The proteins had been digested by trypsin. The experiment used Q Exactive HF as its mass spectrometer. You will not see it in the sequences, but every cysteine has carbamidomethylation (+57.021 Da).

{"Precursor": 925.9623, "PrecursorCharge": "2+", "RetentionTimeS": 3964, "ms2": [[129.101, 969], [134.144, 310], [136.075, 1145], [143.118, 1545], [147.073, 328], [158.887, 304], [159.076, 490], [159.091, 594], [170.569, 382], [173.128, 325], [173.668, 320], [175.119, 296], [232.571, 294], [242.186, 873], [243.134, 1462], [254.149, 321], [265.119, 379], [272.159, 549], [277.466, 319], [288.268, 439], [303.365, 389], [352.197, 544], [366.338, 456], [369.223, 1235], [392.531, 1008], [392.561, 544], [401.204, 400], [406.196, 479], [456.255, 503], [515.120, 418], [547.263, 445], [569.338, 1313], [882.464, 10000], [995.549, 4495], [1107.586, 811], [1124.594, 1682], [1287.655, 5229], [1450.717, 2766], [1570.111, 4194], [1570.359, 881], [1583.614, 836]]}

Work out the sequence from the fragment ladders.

For precursor m/z 925.9623 and charge 2+: neutral mass 1849.910 Da.

y series, C-terminal residue first, counted from water plus a proton (19.018):
y1 175.119: +156.101 = R
y3 369.223: +194.104 = tentatively P + P
y4 456.255: +87.032 = S
y5 569.338: +113.083 = L/I
y ion 882.464: +313.126 = unidentified residues
y ion 995.549: +113.085 = L/I
y ion 1124.594: +129.045 = E
y ion 1287.655: +163.061 = Y
y ion 1450.717: +163.062 = Y
From the last y ion to the whole peptide (MH+): 400.20 = unidentified residues

b series (read from the N-terminus; start 1.007, a proton):
b2 159.076: +158.069 = possibly A + S, or G + T (order not shown)
b3 272.159: +113.083 = L/I
b4 401.204: +129.045 = E

These steps get as far as [gap 158.069]LEYYEL[gap 313.126]LS[gap 194.104]R, leaving the gaps open. Mass does not tell L from I, so L stands for either.

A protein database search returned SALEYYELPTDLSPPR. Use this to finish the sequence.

Gap 158.069 -> SA (158.069)
Gap 313.126 -> PTD (313.127)
Gap 194.104 -> PP (194.106)
Total: 1849.910 Da calculated, 1849.910 Da from the precursor.

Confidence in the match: near certain
Assignments: immonium Y at 136.08 | b(2) at 159.08 | y(1) at 175.12 | internal-LE at 243.13 | b(3)-H2O at 254.15 | b(3) at 272.16 | y(3)-NH3 at 352.20 | y(3) at 369.22 | b(4) at 401.20 | internal-LEY at 406.20 | y(4) at 456.26 | y(5) at 569.34 | y(8) at 882.46 | y(9) at 995.55 | y(10) at 1124.59 | y(11) at 1287.66 | y(12) at 1450.72